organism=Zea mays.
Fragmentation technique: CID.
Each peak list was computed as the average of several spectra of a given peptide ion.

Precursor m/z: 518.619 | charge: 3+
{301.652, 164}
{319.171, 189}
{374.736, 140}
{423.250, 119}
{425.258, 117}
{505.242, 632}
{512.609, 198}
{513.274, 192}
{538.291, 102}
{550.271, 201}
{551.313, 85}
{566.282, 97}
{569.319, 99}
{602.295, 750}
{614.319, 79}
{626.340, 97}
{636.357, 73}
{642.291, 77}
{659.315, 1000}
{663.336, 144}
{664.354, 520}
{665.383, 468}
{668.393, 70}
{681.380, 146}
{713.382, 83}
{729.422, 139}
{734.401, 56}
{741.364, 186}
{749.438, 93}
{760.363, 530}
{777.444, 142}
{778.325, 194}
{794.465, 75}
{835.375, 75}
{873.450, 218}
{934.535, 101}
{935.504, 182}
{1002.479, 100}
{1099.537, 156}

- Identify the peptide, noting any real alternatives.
  QVVKPELTGPWGSR
Conf.: almost certain
Lower-ranked matches: none

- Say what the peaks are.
  301.652: y_5++ | 319.171: y_3 | 505.242: y_4 | 512.609: prec-H2O+++ | 550.271: y_10++ | 602.295: y_5 | 614.319: y_11++ | 642.291: y_6-NH3 | 659.315: y_6 | 664.354: b_6-NH3 | 681.380: b_6 | 713.382: y_13++ | 760.363: y_7 | 777.444: b_7-NH3 | 794.465: b_7 | 873.450: y_8 | 935.504: b_9-NH3 | 1002.479: y_9 | 1099.537: y_10

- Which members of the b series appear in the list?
  b6 and b7.

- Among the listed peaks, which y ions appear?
  y3, y4, y5, y6, y7, y8, y9, y10, y11 and y13.

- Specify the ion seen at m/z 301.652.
  The signal at m/z 301.652 is annotated y_5++: the last 5 residues (PWGSR), charge 2+.